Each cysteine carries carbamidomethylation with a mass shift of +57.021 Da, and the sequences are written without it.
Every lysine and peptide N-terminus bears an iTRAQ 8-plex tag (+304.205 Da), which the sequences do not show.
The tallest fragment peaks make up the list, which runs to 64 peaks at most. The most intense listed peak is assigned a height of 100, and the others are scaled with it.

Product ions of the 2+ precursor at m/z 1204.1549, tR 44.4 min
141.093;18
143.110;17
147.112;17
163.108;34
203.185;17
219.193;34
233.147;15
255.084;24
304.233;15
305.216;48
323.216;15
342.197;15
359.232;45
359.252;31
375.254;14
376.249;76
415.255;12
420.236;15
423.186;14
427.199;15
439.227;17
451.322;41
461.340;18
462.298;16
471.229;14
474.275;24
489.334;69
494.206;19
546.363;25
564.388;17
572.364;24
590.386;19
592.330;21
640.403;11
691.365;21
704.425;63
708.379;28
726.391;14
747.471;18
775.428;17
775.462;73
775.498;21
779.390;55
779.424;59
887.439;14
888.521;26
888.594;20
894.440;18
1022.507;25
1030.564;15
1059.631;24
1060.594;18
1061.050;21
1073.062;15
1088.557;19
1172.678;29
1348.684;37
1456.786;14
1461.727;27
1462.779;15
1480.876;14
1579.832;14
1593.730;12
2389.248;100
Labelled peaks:
ion	m/z
y4	474.275
y6	708.379
y7	779.390
y8	894.440
y9	1022.507
y12	1348.684
b1	376.249
b2	489.334
b3	590.386
b4	704.425
b5	775.462
b8	1059.631
b9	1172.678
b3-H2O	572.364
a2	461.340
a5	747.471
tag ion	305.216
What it could be:
#1 ALTNAIGNLNVQDAYADALR [99%]
Formula: C97[13C]7H171N30[15N]O34 | Calculated monoisotopic mass: 2406.2810 Da | Neutral mass: 2406.295 Da

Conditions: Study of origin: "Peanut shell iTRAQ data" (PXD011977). This one is from Arachis hypogaea. Recorded for this sample: run type: fraction series; material: shell; extract: high-pH reversed-phase peptide fraction; itraq channels: mixed treatment conditions. Enzyme: trypsin. Acquisition instrument: TripleTOF 5600.